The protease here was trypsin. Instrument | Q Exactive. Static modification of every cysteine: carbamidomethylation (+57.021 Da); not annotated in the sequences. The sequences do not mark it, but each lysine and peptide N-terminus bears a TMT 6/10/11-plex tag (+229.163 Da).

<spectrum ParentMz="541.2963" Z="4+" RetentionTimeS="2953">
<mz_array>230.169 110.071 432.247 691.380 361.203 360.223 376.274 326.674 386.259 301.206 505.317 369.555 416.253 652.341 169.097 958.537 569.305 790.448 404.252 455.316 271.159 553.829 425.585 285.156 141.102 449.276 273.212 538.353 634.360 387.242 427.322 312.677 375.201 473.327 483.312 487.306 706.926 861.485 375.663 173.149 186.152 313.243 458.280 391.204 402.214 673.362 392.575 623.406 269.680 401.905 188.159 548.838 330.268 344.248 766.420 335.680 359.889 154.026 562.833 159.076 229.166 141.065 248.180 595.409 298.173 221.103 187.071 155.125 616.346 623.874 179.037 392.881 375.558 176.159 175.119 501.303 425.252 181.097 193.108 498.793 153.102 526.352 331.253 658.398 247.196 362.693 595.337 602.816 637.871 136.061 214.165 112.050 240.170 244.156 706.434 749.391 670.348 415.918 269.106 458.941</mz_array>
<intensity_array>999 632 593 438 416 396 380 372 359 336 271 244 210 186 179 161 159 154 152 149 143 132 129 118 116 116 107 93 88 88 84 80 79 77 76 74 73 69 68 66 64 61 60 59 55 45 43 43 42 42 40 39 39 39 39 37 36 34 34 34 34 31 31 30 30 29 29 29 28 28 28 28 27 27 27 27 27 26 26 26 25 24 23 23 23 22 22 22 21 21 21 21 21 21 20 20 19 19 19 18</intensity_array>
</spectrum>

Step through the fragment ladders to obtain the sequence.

At charge 4+, a precursor m/z of 541.2963 gives a neutral mass of 2161.156 Da.

We read the y series from the C-terminus, starting from water plus a proton (19.018):
y1 376.274: +357.256 = K(+229.16)
y2 505.317: +129.043 = E
y3 634.360: +129.043 = E
y4 691.380: +57.020 = G
y5 790.448: +99.068 = V
y6 861.485: +71.037 = A
y7 958.537: +97.052 = P
Going from the last y ion to the whole peptide (MH+): 1203.63 = a stretch of undetermined residues

The b-ion series, read from the N-terminus, with a start of 1.007 (one proton):
b1 301.206: +300.199 = A with the terminal +229.16
b2 432.247: +131.041 = M
b3 569.305: +137.058 = H

Across the two ladders, b 569.305 to the complement of y 958.537: 635.33 = a stretch of undetermined residues

Combined: AMH{635.33}PAVGEEK. These steps give only the mass of each gap.

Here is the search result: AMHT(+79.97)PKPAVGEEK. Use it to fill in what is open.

The gap of 635.33 is T(+79.97)PK(+229.16), calculated 635.325.
The whole peptide comes to 2161.158 Da, against 2161.156 measured.

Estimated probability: 99%
Interpreted peaks: 110.071: imm H; 141.102: internal PA-CO; 159.076: internal GE-CO; 169.097: internal PA; 187.071: internal GE; 230.169: tag ion; 244.156: y_2-H2O^2; 269.106: internal MH; 273.212: a_1; 285.156: b_3^2; 301.206: b_1; 326.674: b_4-H3PO4^2; 375.201: b_5-H3PO4^2; 375.663: b_4^2; 376.274: y_1; 402.214: b_6^3; 404.252: a_2; 427.322: internal PK-CO; 432.247: b_2; 455.316: internal PK; 487.306: y_2-H2O; 505.317: y_2; 526.352: internal KPA; 553.829: b_6-H3PO4^2; 569.305: b_3; 602.816: b_6^2; 616.346: y_3-H2O; 623.406: internal PKPA; 634.360: y_3; 637.871: b_8-H3PO4^2; 652.341: b_4-H3PO4; 658.398: y_8^2; 691.380: y_4; 706.926: y_9^2; 749.391: b_5-H3PO4; 790.448: y_5; 861.485: y_6; 958.537: y_7